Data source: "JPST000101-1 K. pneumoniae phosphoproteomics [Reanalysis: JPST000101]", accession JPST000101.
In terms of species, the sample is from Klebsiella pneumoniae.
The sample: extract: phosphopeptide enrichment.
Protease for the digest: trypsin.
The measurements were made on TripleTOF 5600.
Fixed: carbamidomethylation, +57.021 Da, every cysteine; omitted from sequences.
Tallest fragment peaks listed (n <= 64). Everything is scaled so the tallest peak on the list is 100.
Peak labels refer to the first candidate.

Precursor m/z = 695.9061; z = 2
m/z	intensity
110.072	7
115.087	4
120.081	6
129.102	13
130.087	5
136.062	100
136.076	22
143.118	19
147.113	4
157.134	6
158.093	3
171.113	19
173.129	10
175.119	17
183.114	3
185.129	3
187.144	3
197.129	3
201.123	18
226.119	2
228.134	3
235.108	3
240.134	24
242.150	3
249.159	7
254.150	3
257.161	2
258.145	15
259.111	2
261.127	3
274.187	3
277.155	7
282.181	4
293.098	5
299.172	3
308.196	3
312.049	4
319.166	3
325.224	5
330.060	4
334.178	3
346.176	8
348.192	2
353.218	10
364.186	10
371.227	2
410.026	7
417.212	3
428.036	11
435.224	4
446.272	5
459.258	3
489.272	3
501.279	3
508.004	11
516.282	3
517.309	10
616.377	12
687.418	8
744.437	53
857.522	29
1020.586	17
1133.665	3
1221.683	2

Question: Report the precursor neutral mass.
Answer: Subtract 1.00728 from the m/z and multiply the result by 2: 1389.798 Da.

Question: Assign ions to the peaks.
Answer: 744.437 y8; 857.522 y9; 240.134 b3-H2O; 136.076 immonium Y; 171.113 b2; 143.118 a2; 201.123 internal SL; 175.119 y1; 1020.586 y10; 258.145 b3; 616.377 y6; 173.129 internal SL-CO; 353.218 b4-H2O; 364.186 internal SLY; 517.309 y5; 346.176 internal SLY-H2O; 687.418 y7; 277.155 internal LY; 249.159 internal LY-CO; 446.272 y4; 242.150 internal LGA; 299.172 internal GAVA; 274.187 y2; 516.282 b5-H2O; 183.114 internal SL-H2O; 1133.665 y11; 158.093 y1-NH3; 228.134 internal GAV; 334.178 internal YLG; 257.161 y2-NH3; 371.227 b4

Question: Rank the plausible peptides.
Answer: AVSLYLGAVAATVR
Estimated probability: 0.99
Also possible: -

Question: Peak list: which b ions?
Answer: b2, b3 and b4.